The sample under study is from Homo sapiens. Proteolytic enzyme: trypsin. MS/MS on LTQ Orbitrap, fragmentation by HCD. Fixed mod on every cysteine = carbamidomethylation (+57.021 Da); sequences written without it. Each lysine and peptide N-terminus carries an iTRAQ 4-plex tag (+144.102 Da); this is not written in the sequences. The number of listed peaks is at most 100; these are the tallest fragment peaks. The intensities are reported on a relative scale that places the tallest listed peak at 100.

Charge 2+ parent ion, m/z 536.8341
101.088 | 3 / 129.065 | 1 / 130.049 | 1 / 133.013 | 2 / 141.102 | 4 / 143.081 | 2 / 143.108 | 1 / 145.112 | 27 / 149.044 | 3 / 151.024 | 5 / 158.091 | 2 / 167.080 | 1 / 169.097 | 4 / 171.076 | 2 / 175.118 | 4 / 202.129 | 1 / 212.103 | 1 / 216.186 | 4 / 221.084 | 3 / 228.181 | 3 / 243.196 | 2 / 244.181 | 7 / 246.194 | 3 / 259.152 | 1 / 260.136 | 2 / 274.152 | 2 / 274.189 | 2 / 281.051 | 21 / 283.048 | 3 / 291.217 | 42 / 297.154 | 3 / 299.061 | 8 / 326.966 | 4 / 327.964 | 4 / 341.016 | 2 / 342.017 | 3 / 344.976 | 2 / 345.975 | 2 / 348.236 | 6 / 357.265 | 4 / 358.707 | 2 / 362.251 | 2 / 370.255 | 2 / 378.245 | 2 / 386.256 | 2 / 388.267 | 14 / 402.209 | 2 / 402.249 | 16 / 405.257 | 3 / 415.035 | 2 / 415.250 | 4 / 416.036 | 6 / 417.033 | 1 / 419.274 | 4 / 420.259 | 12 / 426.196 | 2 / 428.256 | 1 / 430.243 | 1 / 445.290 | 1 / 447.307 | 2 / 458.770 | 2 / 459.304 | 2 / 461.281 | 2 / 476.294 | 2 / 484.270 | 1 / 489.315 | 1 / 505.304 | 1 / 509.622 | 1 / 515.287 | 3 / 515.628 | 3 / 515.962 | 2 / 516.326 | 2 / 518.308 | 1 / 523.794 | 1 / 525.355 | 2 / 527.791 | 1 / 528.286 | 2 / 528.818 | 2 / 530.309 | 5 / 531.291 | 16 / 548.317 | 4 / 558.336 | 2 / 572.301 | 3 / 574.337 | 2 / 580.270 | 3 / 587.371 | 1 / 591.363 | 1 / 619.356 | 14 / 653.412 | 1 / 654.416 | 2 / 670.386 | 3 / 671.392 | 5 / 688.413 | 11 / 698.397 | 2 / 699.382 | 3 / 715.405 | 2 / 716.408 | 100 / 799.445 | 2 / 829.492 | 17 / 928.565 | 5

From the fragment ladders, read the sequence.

The neutral mass is 1071.654 Da for the 2+ precursor at m/z 536.8341.

y ions, from the C-terminus, starting at water plus a proton (19.018):
y1 291.217: +272.199 = K(+144.10)
y2 420.259: +129.042 = E
y3 548.317: +128.058 = Q
y4 619.356: +71.039 = A
y5 716.408: +97.052 = P
y6 829.492: +113.084 = L/I
From: last y ion; to: whole peptide (MH+); difference: 243.17 = V with the terminal +144.10

The b series goes from the N-terminus, and its starting value is a proton (1.007):
b1 244.181: +243.174 = V with the terminal +144.10
b2 357.265: +113.084 = L/I
b4 525.355: +168.090 = possibly A + P (order not shown)
b5 653.412: +128.057 = Q
Final b -> MH+ less water: 401.24 = possibly E + K(+144.10) (order not shown)

Match: VLPAQEK, calculated mass 1071.653 Da. The steps do not tell L from I, so the letters chosen there are not shown by the ladders.

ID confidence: firm, 99%
Marked peaks: y_5 = 716.408; y_1 = 291.217; y_6 = 829.492; y_3-NH3 = 531.291; y_2-H2O = 402.249; y_4 = 619.356; y_2 = 420.259; b_1 = 244.181; y_3-H2O = 530.309; y_3 = 548.317; a_1 = 216.186; y_6++ = 415.250; int PA = 169.097; int PA-CO = 141.102; b_2 = 357.265; y_5-NH3 = 699.382; int PAQ = 297.154; y_5-H2O = 698.397; y_5++ = 358.707; b_4 = 525.355; y_1-NH3 = 274.189; b_5 = 653.412